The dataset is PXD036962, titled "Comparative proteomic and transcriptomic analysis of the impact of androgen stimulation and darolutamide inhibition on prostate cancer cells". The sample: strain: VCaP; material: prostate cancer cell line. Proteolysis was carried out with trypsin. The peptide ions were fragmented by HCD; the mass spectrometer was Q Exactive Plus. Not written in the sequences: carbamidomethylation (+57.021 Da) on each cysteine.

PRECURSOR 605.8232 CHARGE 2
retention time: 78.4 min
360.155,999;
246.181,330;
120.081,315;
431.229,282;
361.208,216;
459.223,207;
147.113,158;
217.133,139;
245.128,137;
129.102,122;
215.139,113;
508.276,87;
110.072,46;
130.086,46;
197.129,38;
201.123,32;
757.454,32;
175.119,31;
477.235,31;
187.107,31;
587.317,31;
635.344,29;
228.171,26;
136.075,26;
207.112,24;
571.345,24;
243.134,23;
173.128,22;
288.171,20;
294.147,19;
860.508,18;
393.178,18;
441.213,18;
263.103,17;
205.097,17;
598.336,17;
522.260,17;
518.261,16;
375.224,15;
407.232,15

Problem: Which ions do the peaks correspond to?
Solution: 147.113 is y1 +K; 294.147 is y2 +M[Oxidation]; 407.232 is y3 +L; 522.260 is y4 +D; 635.344 is y5 +L; 243.134 is b2 +EI; 477.235 is b4 +FS; 129.102 is y1-18; 130.086 is y1-17; 571.345 is y5-64; 459.223 is b4-18; 215.139 is a2; 120.081 is imm(F)

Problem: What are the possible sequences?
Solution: EIFSVLDLM[Oxidation]K [99%]